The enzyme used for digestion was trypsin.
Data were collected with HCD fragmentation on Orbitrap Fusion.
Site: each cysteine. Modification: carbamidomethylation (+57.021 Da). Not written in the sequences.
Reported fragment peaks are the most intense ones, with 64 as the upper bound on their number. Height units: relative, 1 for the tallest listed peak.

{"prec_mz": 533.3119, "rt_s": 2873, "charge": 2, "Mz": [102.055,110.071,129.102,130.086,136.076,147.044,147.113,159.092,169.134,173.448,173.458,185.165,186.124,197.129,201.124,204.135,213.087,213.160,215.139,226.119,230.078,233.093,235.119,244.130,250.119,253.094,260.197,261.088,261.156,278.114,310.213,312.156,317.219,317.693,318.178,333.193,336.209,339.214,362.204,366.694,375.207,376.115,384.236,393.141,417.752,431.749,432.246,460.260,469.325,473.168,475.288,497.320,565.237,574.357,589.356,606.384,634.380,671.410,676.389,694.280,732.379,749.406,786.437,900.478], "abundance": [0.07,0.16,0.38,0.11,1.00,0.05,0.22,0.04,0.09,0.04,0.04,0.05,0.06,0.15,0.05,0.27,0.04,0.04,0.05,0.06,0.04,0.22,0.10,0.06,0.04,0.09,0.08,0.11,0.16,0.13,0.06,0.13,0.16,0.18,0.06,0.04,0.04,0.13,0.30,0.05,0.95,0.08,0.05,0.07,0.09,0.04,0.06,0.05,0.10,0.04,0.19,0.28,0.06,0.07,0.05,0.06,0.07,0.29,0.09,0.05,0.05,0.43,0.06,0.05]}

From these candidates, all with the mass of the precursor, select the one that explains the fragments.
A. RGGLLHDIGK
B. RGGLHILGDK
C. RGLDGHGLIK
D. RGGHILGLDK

RGGLLHDIGK, listed as A.

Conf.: 0.99
What each peak is:
110.07: immonium H
129.10: y1-H2O
130.09: y1-NH3
147.11: y1
186.12: y2-H2O
204.14: y2
317.22: y3
317.69: b6++
366.69: b7-NH3++
375.21: b7++
384.24: b4
431.75: b8++
432.25: y4
460.26: b9++
469.33: a5
497.32: b5
606.38: a6
634.38: b6
732.38: b7-NH3
749.41: b7
Probable second peptide in the scan: YNDPVITNK (2+, m/z 532.27): y2 261.16, b2 278.11, y3 362.20, b3 393.14, y4 475.29, y5 574.36, y6 671.41, y7 786.44, y8 900.48